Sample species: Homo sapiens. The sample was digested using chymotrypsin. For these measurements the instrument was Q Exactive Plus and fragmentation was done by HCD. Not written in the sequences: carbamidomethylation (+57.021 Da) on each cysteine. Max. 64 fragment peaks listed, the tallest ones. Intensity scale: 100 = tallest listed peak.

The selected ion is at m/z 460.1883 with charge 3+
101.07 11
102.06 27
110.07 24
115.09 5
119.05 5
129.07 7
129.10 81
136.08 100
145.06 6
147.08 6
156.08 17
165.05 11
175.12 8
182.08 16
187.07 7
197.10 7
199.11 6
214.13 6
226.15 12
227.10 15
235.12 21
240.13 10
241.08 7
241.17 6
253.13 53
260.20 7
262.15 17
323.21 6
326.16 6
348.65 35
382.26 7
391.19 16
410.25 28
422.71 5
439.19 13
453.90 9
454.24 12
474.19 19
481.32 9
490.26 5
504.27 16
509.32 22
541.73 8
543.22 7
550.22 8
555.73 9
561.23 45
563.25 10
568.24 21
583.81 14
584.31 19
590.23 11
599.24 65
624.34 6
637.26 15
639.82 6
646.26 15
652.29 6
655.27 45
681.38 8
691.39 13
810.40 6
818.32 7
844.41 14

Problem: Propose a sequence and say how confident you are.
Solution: SSRDDYSRDDY, high

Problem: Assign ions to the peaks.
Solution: 136.08 immonium Y, 147.08 a2, 182.08 y1, 474.19 int(SRDD), 541.73 b9++, 543.22 b5-H2O, 550.22 y4-H2O, 561.23 b5, 568.24 y4, 590.23 b10-H2O++, 599.24 b10++, 637.26 y5-H2O, 646.26 y10++, 655.27 y5, 818.32 y6

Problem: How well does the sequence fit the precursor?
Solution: theoretical_mz=460.1884; error=-0.2 ppm.

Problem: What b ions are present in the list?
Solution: b5, b9 and b10.